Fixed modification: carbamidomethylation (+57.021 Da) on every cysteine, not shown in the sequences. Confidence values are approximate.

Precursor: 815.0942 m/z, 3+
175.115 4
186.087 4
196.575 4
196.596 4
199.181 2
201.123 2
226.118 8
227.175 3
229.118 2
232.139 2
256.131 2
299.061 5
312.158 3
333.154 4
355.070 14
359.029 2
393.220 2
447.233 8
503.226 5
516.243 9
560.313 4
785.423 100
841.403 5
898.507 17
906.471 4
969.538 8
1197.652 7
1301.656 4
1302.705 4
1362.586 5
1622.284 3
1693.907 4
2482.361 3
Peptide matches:
  ANFTSPDLPFGVDLALPQIGGSAR: 90%
Chemical formula: C110H171N29O34; Calculated mass: 2442.2543 Da; Error: +2.6 ppm; Bond coverage: 9 of 23; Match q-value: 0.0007; Protein: 2-nitropropane dioxygenase (SMACR_03971, A0A8S8ZZX3); Protein positions: 71-94; Organism: Sordaria macrospora; Neutral mass: 2442.261 Da
Identified fragments:
175.115,y1
186.087,b2
201.123,int. DL-28
226.118,int. PQ
229.118,int. DL
333.154,b3
393.220,y8^2
447.233,y5
503.226,b5-18
516.243,int. PFGVD
560.313,y6
785.423,y8
898.507,y9
969.538,y10
1197.652,y12
1693.907,y17-17

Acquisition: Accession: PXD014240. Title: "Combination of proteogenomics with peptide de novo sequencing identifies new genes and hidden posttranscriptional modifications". The sample originates from Sordaria macrospora. Conditions of this sample: strain: R19027 (wild type); genotype: wild type; genome: PRJNA391581; material: mycelium; time: 7 days; medium: BMM liquid medium; method: trypsin digestion, pH 8. Digested with trypsin.